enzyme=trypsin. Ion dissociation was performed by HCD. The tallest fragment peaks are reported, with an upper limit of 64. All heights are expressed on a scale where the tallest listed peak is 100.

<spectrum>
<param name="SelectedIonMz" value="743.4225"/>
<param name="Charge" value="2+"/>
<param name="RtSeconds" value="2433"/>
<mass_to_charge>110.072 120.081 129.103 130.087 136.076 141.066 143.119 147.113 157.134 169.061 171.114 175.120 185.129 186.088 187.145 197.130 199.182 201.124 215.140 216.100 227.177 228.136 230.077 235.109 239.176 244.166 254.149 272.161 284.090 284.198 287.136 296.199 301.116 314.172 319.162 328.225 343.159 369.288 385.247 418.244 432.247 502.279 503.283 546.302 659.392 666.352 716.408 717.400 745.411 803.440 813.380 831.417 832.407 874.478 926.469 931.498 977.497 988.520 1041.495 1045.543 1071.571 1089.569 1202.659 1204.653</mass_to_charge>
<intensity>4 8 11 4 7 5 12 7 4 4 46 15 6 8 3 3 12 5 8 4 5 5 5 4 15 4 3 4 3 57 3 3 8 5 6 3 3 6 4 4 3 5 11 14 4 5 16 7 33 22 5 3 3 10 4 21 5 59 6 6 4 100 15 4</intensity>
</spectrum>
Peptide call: VALITGGASGIGAATAR
P(correct): 0.98
Chemical formula: C63H112N20O21 | Calculated monoisotopic mass: 1484.8311 Da | Precursor error: -0.4 ppm | Bonds covered: 12 of 16 | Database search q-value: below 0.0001 | Precursor neutral mass: 1484.830 Da | Order not shown by the fragments: V1-A2, G12-A13, A14-A16
Peak identities: y1 175.12, y4 418.24, y6 546.30, y7 659.39, y8 716.41, y9 803.44, y10 874.48, y11 931.50, y12 988.52, y13 1089.57, y14 1202.66, b2 171.11, b3 284.20, a2 143.12, AL-CO internal 157.13, AL internal 185.13, GGA internal 186.09, IT-CO internal 187.15, IT-H2O internal 197.13, LI-CO internal 199.18, IT internal 215.14, TGG internal 216.10, LI internal 227.18, GIG internal 228.14, ITG-H2O internal 254.15, ITG internal 272.16, TGGA internal 287.14, LIT internal 328.23, LITG internal 385.25